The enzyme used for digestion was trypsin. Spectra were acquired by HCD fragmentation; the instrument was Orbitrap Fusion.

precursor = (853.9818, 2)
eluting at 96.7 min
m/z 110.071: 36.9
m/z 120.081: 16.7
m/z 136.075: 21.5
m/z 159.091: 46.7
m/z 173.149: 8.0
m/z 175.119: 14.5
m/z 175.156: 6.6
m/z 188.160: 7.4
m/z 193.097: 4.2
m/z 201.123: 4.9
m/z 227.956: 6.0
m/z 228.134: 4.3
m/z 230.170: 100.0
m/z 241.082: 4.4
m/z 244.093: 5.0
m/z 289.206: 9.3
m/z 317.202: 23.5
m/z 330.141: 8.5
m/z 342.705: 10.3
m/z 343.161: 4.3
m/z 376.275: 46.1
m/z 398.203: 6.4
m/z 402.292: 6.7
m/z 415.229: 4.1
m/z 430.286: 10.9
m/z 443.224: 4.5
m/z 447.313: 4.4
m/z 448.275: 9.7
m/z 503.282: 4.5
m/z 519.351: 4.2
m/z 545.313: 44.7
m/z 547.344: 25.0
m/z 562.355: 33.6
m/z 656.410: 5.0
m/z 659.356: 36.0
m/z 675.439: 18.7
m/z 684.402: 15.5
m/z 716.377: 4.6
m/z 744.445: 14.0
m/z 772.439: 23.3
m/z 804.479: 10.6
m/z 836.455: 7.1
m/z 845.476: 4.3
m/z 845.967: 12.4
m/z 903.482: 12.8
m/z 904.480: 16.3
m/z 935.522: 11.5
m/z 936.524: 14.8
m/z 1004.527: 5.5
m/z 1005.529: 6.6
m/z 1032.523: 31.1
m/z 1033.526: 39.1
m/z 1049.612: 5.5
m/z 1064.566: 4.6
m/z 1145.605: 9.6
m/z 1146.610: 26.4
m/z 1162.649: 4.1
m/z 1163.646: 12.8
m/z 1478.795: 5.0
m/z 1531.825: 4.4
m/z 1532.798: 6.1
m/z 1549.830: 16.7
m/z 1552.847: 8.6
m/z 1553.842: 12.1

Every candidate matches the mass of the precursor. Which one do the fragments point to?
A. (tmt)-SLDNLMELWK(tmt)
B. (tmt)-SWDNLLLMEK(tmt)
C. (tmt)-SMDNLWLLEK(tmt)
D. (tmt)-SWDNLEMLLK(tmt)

A, that is, (tmt)-SLDNLMELWK(tmt).

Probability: 0.99
Annotation: 376.28 = y1; 562.36 = y2; 675.44 = y3; 804.48 = y4; 935.52 = y5; 1162.65 = y7; 317.20 = b1; 430.29 = b2; 545.31 = b3; 659.36 = b4; 772.44 = b5; 903.48 = b6; 1032.52 = b7; 1145.61 = b8; 289.21 = a1; 402.29 = a2; 744.45 = a5; 1004.53 = a7; 845.48 = prec-NH3²⁺; 228.13 = int(NL); 343.16 = int(LDN); 159.09 = W immonium; 230.17 = intact tag; 1005.53 = a7 M+1; 1033.53 = b7 M+1